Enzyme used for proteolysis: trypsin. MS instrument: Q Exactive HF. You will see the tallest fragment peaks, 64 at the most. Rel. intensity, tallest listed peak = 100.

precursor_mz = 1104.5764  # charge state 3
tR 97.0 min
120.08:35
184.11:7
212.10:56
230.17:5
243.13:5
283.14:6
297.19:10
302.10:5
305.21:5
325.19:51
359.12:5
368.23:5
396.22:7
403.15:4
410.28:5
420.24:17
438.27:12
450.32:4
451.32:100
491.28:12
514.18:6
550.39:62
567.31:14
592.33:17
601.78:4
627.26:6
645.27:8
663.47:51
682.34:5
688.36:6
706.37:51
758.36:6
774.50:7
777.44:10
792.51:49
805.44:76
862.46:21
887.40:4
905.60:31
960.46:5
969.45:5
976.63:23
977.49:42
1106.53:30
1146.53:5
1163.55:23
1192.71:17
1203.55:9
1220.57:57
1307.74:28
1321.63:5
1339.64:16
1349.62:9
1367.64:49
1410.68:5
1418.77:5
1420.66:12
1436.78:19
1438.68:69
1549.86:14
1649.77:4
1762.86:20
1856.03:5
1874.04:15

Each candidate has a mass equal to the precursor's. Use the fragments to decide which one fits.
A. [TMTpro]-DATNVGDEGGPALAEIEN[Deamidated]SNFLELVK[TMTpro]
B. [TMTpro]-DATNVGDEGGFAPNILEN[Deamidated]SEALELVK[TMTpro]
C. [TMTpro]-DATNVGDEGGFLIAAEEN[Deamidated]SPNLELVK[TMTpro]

It is B, [TMTpro]-DATNVGDEGGFAPNILEN[Deamidated]SEALELVK[TMTpro].

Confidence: 99%
Fragment assignments: y1 451.32, b5 805.44, b12 1438.68, y2 550.39, b10 1220.57, internal PN 212.10, y3 663.47, internal PNI 325.19, b4 706.37, y4 792.51, b11 1367.64, b7 977.49, Imm-F 120.08, y5 905.60, b8 1106.53, y9 1307.74, y6 976.63, b9 1163.55, b6 862.46, b15 1762.86, y10 1436.78, b3 592.33, b1 420.24, y8 1192.71, a11 1339.64, y14 1874.04, y11 1549.86, internal PNILE 567.31, internal PNIL 438.27, b2 491.28, b12-H2O 1420.66, a5 777.44, b10-NH3 1203.55, b11-H2O 1349.62, internal APNI 396.22, internal PN-CO 184.11, y4-H2O 774.50, b4-H2O 688.36, internal APN 283.14, a12 1410.68, internal GDE 302.10, y10-H2O 1418.77, b9-NH3 1146.53, internal PNILEN[Deamidated] 682.34, internal LE 243.13, intact tag 305.21, internal GDEG 359.12, b7-NH3 960.46, y14-H2O 1856.03, internal N[Deamidated]SEA 403.15, b14 1649.77